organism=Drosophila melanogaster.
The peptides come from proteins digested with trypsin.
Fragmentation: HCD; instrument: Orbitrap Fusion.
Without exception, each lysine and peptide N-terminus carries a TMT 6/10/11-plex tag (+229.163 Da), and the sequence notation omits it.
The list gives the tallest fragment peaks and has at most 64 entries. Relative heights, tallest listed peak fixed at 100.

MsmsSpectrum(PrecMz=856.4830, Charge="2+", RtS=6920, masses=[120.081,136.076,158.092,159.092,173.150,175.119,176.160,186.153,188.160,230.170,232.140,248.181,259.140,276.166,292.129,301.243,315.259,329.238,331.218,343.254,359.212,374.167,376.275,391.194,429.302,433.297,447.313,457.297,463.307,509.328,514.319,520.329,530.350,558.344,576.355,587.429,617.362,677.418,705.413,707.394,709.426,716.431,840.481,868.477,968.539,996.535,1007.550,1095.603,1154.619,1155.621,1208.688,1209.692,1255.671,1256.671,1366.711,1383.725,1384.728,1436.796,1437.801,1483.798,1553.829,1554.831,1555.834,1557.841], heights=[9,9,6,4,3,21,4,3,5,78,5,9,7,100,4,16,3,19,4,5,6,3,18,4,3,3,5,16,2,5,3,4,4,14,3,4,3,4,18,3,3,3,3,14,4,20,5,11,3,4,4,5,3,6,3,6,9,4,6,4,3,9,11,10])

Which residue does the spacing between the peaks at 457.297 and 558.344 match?
That is a gap of 101.047, so it matches threonine (T) (residue mass 101.048).

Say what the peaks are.
* 175.12 = y1 +R
* 276.17 = y2 +T
* 391.19 = y3 +D
* 617.36 = y5 +LI
* 716.43 = y6 +V
* 1007.55 = y8 +YQ
* 1154.62 = y9 +F
* 1255.67 = y10 +T
* 1383.73 = y11 +Q
* 329.24 = b1 +V
* 457.30 = b2 +Q
* 558.34 = b3 +T
* 705.41 = b4 +F
* 868.48 = b5 +Y
* 996.54 = b6 +Q
* 1095.60 = b7 +V
* 1208.69 = b8 +L
* 1436.80 = b10 +ID
* 158.09 = y1-NH3
* 259.14 = y2-NH3
* 374.17 = y3-NH3
* 1366.71 = y11-NH3
* 301.24 = a1
* 429.30 = a2
* 530.35 = a3
* 677.42 = a4
* 840.48 = a5
* 968.54 = a6
* 292.13 = internal YQ
* 120.08 = Imm-F
* 136.08 = Imm-Y
* 230.17 = whole tag
* 1155.62 = y9 13C
* 1209.69 = b8 13C
* 1384.73 = y11 13C
* 1437.80 = b10 13C

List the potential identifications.
VQTFYQVLIDTR
Confidence in the match: 99%
Close rivals: n/a

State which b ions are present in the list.
b1, b2, b3, b4, b5, b6, b7, b8 and b10.

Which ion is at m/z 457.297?
Ion: b2. m/z: 457.297. Corresponds to the first 2 residues (VQ), charge 1+.

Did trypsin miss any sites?
Missed cleavages: none.